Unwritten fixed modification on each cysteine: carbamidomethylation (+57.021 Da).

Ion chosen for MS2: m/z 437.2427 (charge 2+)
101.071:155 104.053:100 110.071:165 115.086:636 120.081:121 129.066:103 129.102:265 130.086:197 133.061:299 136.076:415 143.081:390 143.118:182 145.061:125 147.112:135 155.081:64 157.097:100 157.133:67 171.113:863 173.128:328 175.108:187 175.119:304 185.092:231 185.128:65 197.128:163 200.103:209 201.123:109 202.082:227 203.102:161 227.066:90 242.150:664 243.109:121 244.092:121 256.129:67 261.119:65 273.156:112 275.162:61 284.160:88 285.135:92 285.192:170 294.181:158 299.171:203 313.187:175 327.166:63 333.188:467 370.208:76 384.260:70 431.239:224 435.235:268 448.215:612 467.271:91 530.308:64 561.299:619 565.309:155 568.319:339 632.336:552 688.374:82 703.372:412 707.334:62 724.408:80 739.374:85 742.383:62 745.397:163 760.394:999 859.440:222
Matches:
* LGAALDASR | 99%
Modified residues: none
Elemental formula: C36H64N12O13
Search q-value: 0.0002
Precursor neutral mass: 872.471 Da
Labelled peaks: internal GA-CO (101.071) | internal AA-CO (115.086) | internal GA (129.066) | internal AA (143.081) | a2 (143.118) | internal AL-CO (157.133) | b2 (171.113) | y1 (175.119) | internal AL (185.128) | internal GAA (200.103) | b3 (242.150) | a4 (285.192) | b4 (313.187) | y3 (333.188) | y4 (448.215) | y5 (561.299) | y6 (632.336) | y7 (703.372) | y8-H2O (742.383) | y8 (760.394)

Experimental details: The digest was prepared with trypsin. Recorded with HCD fragmentation (instrument: Orbitrap Fusion).